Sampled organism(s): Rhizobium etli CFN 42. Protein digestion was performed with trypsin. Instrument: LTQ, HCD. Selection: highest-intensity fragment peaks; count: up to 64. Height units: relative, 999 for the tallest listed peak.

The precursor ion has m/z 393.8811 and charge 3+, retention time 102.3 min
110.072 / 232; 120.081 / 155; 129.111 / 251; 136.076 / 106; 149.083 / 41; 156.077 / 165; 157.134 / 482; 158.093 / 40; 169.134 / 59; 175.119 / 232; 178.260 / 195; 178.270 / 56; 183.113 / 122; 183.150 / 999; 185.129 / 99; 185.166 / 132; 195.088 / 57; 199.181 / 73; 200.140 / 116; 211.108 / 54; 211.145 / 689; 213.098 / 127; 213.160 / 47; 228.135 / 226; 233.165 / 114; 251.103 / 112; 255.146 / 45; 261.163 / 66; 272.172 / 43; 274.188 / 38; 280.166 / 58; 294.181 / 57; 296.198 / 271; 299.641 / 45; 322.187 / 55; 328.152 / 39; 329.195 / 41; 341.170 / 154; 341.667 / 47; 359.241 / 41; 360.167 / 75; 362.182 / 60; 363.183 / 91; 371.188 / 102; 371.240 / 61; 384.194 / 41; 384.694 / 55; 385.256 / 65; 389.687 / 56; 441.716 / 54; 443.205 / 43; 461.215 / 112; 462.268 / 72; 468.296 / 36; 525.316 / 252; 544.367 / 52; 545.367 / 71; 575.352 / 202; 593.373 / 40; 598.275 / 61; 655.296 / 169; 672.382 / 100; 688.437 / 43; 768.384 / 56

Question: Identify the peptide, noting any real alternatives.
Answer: ALLNLGHTFGH (confident, 99%)

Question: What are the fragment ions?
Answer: [(110.072, "imm(H)"), (120.081, "imm(F)"), (156.077, "y1"), (157.134, "a2"), (185.129, "b2"), (195.088, "y2-18"), (213.098, "y2"), (299.641, "y5^2+"), (328.152, "y6^2+"), (360.167, "y3"), (384.694, "y7^2+"), (441.716, "y8^2+"), (443.205, "y4-18"), (461.215, "y4"), (598.275, "y5"), (655.296, "y6"), (768.384, "y7")]

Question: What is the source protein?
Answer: 3-dehydroquinate synthase (aroB, Q2K3L3), residues 251 to 261.

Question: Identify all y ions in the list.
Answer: y1, y2, y3, y4, y5, y6, y7 and y8.